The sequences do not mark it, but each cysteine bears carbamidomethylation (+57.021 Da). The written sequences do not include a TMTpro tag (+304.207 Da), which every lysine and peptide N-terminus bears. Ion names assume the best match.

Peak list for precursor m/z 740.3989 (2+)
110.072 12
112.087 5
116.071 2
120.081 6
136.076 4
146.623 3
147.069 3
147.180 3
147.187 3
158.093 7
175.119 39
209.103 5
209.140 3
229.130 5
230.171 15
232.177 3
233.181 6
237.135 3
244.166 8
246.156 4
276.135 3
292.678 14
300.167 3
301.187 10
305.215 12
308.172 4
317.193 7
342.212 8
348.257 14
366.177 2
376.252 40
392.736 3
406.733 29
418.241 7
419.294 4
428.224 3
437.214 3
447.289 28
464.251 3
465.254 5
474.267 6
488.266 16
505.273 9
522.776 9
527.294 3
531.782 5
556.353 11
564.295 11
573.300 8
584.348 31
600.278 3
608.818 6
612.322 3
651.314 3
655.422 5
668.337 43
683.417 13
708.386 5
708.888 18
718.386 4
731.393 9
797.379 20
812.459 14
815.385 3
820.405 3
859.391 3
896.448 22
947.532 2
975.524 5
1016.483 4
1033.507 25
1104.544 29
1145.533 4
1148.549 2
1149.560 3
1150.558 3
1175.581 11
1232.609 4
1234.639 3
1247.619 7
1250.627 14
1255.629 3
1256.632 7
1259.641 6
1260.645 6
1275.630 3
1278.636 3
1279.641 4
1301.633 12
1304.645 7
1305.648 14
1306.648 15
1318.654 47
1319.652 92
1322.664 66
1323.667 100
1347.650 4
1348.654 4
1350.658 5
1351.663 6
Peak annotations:
110.072	Imm-H
112.087	Imm-R-NH3
136.076	Imm-Y
158.093	y1-NH3
175.119	y1
209.103	int AH
209.140	int HV-CO
229.130	y2-NH3
237.135	int HV
246.156	y2
300.167	y3-NH3
305.215	intact tag
308.172	int AHV
317.193	y3
348.257	a1
366.177	int HVE
376.252	b1
406.733	b5^2
418.241	y4
419.294	a2
437.214	int AHVE
447.289	b2
488.266	b6^2
505.273	y5
522.776	b7-H2O^2
531.782	b7^2
556.353	a3
573.300	b8-H2O^2
584.348	b3
608.818	b9-H2O^2
651.314	y6-NH3
655.422	a4
668.337	y6
683.417	b4
731.393	p-H2O^2
797.379	y7
812.459	b5
896.448	y8
947.532	a6
975.524	b6
1016.483	y9-NH3
1033.507	y9
1104.544	y10
1234.639	b9
Peptide: AAHVEYSTAAR
Match confidence: 0.99
PTMs: only the fixed ones | Chemical formula: C58[13C]7H103N17[15N]2O20 | Monoisotopic mass: 1478.7802 Da | Bonds covered: 10 of 10 | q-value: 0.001 | Specificity: one end was not made by the enzyme

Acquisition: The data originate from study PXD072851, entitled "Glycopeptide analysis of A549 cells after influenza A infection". Experimental condition: organism: Homo sapiens; influenza A virus; strain: A549; material: cells; fraction: F14. Protein cleavage by trypsin. Peptides were fragmented with HCD.